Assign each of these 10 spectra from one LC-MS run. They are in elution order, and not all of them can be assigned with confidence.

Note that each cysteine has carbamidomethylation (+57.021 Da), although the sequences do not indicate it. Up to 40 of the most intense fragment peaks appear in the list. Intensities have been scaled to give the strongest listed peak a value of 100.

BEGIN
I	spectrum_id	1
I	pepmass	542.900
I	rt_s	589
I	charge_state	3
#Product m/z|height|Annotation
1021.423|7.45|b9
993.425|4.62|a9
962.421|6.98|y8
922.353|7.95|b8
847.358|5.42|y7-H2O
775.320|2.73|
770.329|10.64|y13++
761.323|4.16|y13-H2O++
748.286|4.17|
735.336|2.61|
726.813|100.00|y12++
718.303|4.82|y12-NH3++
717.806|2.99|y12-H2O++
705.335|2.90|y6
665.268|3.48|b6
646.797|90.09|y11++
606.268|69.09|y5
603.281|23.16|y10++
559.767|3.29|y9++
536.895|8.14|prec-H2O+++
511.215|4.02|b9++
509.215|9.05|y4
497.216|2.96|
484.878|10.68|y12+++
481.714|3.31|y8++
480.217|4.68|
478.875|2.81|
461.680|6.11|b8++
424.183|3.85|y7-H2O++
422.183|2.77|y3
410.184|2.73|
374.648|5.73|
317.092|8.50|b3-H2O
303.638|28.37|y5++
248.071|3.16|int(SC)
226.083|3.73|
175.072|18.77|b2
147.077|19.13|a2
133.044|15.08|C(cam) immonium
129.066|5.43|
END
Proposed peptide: SSCSSRPCVPSSCR
Reliability: near certain
Molecular formula: C60H103N23O24S3; Calculated mass: 1625.6708 Da; Intensity explained: 93%; Bond coverage: 10 of 13; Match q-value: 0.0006

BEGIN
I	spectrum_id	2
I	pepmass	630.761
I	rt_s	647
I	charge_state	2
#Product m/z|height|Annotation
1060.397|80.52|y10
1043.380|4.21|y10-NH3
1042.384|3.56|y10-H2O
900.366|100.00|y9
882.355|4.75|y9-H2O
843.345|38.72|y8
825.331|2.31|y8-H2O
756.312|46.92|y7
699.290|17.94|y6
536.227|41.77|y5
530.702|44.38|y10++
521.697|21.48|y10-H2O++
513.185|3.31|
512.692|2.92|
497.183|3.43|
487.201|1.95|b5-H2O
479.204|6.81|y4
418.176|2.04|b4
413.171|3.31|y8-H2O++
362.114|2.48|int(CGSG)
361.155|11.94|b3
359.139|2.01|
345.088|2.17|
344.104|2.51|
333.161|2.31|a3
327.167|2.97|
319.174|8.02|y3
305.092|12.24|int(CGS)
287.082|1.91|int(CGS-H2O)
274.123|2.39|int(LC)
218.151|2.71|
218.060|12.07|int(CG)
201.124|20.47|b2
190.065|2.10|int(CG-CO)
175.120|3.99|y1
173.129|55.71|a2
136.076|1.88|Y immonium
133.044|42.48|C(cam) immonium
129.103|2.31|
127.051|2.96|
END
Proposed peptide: SLCGSGYGCGSR
Reliability: near certain
Molecular formula: C48H77N17O19S2; Calculated mass: 1259.5023 Da; Intensity explained: 96%; Bond coverage: 9 of 11; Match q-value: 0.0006

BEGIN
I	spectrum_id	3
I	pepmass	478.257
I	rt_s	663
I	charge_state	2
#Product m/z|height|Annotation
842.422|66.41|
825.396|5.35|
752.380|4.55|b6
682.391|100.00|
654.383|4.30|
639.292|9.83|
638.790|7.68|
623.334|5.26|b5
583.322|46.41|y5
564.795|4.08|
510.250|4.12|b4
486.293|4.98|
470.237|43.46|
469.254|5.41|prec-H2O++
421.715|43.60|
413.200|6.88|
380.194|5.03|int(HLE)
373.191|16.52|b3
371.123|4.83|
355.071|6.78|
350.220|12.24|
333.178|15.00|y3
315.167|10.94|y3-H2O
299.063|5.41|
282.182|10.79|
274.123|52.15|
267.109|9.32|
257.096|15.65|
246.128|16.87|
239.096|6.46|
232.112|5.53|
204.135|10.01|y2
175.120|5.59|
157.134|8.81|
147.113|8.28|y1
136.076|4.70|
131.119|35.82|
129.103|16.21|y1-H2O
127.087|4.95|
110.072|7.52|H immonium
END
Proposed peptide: QFPHLEGK
Reliability: very likely
Molecular formula: C44H66N12O12; Calculated mass: 954.4923 Da; Intensity explained: 24%; Bond coverage: 5 of 7; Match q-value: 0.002

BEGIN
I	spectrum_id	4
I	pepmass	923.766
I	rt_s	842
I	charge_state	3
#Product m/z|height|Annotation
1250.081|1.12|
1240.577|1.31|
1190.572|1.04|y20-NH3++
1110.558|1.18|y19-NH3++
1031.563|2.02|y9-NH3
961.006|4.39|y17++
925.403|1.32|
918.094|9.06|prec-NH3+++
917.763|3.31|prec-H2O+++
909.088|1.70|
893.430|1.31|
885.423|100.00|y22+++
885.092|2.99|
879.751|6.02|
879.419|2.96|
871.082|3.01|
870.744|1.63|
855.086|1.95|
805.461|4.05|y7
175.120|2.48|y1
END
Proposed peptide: DPCCCRPVSCQTTVSRPVTFVSR
Reliability: toss-up

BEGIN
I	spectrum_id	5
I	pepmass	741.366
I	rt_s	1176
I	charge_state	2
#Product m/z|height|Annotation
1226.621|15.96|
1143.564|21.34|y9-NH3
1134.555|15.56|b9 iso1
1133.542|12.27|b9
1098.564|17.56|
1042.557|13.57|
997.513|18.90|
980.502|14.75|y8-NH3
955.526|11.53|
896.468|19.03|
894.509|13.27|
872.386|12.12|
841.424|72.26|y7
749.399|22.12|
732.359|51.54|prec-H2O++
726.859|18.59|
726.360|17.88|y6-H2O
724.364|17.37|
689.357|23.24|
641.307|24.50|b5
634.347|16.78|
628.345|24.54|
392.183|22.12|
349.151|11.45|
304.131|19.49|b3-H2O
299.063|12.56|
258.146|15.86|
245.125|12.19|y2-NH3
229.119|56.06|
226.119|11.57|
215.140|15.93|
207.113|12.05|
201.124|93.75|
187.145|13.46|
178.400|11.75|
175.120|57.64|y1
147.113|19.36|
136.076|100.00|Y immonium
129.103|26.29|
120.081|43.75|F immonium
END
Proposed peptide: SSFYRPTFFSSR
Reliability: very likely
Molecular formula: C69H96N18O19; Calculated mass: 1480.7099 Da; Intensity explained: 45%; Bond coverage: 3 of 11; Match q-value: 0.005

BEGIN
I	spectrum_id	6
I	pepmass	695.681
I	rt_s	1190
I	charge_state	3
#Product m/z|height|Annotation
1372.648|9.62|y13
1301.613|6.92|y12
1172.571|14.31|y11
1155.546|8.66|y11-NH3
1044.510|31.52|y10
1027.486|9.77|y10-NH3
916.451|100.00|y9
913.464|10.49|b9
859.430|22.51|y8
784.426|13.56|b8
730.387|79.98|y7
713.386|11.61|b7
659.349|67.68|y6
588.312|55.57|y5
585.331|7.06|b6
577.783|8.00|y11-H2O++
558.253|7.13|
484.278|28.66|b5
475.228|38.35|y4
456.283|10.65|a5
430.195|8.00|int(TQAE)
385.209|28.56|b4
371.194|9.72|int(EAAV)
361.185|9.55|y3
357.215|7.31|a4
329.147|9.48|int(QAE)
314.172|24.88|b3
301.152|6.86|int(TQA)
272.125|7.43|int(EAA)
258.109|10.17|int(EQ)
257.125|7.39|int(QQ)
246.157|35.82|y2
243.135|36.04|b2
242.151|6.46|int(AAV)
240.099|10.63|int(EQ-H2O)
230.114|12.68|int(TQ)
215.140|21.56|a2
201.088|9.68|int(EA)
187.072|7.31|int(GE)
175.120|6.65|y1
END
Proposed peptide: LEAAVTQAEQQGEAALNDAR
Reliability: near certain
Molecular formula: C85H141N27O34; Calculated mass: 2084.0134 Da; Intensity explained: 99%; Bond coverage: 18 of 19; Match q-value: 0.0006

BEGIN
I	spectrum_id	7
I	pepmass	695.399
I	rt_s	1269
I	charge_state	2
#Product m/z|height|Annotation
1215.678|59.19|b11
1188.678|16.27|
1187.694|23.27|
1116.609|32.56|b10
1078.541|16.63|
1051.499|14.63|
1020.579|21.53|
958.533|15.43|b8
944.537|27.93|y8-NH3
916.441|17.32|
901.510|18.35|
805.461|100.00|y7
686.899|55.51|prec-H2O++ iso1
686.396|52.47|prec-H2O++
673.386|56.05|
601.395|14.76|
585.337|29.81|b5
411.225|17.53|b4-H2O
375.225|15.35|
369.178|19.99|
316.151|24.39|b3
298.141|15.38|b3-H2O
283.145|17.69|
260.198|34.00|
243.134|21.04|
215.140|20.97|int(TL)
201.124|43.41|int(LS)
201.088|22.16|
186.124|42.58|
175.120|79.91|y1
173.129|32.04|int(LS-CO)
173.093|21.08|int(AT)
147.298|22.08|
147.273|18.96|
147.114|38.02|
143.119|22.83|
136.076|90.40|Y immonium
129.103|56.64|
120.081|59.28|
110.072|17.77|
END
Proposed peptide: (+42.01)-TATLRPYLSAVR
Reliability: likely

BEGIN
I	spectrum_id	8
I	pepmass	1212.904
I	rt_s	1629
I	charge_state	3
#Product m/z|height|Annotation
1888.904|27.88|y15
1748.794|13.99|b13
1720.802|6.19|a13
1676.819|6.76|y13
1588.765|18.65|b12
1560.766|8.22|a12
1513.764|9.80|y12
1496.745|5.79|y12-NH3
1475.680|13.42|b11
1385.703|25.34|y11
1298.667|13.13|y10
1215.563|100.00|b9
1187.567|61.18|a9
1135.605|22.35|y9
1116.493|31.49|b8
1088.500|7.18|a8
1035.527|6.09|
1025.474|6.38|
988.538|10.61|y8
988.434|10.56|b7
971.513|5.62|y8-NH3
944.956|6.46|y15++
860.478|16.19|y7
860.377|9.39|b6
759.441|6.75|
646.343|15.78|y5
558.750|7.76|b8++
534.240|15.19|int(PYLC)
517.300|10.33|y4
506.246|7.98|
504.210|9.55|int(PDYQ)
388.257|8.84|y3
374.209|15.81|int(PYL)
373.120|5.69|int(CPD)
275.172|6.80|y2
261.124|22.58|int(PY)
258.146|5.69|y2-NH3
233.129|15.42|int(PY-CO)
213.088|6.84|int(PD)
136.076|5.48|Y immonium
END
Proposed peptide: IRDWCEQQVPYLCPDYQSYFQTIEELQK
Reliability: near certain
Molecular formula: C163H238N40O51S2; Calculated mass: 3635.6701 Da; Intensity explained: 96%; Bond coverage: 18 of 27; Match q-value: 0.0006

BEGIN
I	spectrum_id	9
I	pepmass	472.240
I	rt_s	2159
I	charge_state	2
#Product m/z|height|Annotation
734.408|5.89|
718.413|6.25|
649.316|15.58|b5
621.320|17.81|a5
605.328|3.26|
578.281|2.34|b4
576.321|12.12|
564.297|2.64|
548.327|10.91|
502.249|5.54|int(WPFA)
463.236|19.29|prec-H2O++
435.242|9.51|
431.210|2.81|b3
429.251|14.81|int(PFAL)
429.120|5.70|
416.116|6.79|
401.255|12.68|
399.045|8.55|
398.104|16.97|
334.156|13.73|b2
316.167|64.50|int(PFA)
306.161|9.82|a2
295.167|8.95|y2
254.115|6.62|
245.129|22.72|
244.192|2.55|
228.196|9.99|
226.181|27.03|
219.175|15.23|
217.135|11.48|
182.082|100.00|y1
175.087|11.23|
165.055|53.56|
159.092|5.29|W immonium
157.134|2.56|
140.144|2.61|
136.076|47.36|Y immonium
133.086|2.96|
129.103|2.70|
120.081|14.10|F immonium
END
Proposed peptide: FWPFALY
Reliability: near certain
Molecular formula: C52H62N8O9; Calculated mass: 942.4640 Da; Intensity explained: 56%; Bond coverage: 5 of 6; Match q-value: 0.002

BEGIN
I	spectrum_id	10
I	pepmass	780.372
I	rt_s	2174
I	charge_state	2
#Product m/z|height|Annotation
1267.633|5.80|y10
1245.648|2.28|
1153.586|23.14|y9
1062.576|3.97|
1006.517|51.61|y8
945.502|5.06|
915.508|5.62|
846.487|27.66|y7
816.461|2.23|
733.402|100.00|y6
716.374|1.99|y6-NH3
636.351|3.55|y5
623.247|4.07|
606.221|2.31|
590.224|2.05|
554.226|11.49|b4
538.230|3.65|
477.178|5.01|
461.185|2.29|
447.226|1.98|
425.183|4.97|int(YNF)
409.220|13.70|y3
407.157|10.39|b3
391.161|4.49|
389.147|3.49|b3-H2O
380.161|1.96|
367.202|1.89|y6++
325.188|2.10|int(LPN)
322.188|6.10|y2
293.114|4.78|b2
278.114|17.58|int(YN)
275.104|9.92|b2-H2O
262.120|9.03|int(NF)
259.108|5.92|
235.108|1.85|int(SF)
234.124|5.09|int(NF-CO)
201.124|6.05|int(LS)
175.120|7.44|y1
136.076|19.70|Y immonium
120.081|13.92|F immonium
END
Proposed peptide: (+42.01)-SYNFCLPNLSFR
Reliability: near certain
Molecular formula: C71H102N18O20S; Calculated mass: 1558.7238 Da; Intensity explained: 87%; Bond coverage: 9 of 11; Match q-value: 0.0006

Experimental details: Enzyme used for proteolysis: trypsin. Mass spectrometer Orbitrap Fusion Lumos, fragmentation HCD.